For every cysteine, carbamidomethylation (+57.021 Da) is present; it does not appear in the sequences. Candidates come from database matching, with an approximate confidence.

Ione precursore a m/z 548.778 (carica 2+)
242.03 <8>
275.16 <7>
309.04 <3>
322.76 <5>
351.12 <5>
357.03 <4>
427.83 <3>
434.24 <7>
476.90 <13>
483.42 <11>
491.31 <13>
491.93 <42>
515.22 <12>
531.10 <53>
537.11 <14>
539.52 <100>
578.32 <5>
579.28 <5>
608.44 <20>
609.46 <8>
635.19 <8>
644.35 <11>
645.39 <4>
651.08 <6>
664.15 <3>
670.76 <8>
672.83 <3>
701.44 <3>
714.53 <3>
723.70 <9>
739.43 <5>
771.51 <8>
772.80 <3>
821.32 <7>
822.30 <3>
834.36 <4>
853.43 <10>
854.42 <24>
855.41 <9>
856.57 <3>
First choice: GGPNYQEGLR[Label:13C(6)] 0.45; IQDWYDKK selected as M+1 0.10
More than one sequence is compatible with the scan.
Precursor neutral mass: 1095.541 Da
Marked peaks for the first candidate:
309.04,b4-NH3
351.12,y3
491.93,y8 2+
539.52,parent-H2O 2+
608.44,y5
609.46,y5 iso1
771.51,y6

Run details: The sample was obtained from Homo sapiens. Sample details: strain: Flp-In T-REx 293; material: cells; time: 3 h induction. Digested with trypsin. The measurements were made on LTQ Orbitrap Elite. Low-resolution MS/MS; allow 0.5 m/z on fragment masses.